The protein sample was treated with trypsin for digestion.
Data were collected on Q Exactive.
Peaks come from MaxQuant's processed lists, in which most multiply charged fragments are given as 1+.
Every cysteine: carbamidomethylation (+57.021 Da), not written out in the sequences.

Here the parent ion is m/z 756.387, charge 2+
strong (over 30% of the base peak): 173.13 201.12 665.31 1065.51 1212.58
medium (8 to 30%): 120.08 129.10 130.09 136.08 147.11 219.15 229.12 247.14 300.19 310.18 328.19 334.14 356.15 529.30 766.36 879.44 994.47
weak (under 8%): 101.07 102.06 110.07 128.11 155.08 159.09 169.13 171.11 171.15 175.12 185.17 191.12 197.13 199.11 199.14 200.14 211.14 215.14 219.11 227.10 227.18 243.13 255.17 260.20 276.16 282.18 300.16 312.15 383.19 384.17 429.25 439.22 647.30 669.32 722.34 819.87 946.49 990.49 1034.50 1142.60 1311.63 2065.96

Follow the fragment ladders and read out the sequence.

Precursor record: m/z 756.387 | charge 2+ | neutral mass 1510.759 Da.

The y series is read from the C-terminus and starts from water plus a proton (19.018):
y1 147.11: +128.09 = K
y2 310.18: +163.07 = Y
y3 439.22: +129.04 = E
y5 665.31: +226.09 = a gap consistent with E + P
y6 766.36: +101.05 = T
y7 879.44: +113.08 = L/I
y8 994.47: +115.03 = D
y9 1065.51: +71.04 = A
y10 1212.58: +147.07 = F
Going from the last y ion to the whole peptide (MH+): 299.19 = a stretch that the mass alone does not identify

b series, read from the N-terminus, beginning at a proton (1.007):
b2 201.12: +200.11 = a gap consistent with L/I + S, or T + V
b3 300.19: +99.07 = V

So far the sequence reads [200.11 Da]VFADLT[226.09 Da]EYK, with masses in place of the unread parts. Leu and Ile weigh the same, so both are written L.

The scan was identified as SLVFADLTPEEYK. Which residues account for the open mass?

The gap of 200.11 is SL, calculated 200.116.
The gap of 226.09 is PE, calculated 226.095.
Calculated mass 1510.756 Da; observed 1510.759 Da.

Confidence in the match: 99%
Peak labels:
201.12: b2
173.13: a2
665.31: y5
1212.58: y10
1065.51: y9
300.19: b3
994.47: y8
120.08: F immonium
766.36: y6
229.12: DL internal
219.15: VF-CO internal
147.11: y1
129.10: y1-H2O
356.15: PEE internal
136.08: Y immonium
879.44: y7
310.18: y2
247.14: VF internal
334.14: FAD internal
130.09: y1-NH3
102.06: E immonium
439.22: y3
227.10: PE internal
191.12: FA-CO internal
197.13: LT-H2O internal
199.11: TP internal
219.11: FA internal
215.14: LT internal
282.18: b3-H2O
429.25: b4-H2O
647.30: y5-H2O
171.11: TP-CO internal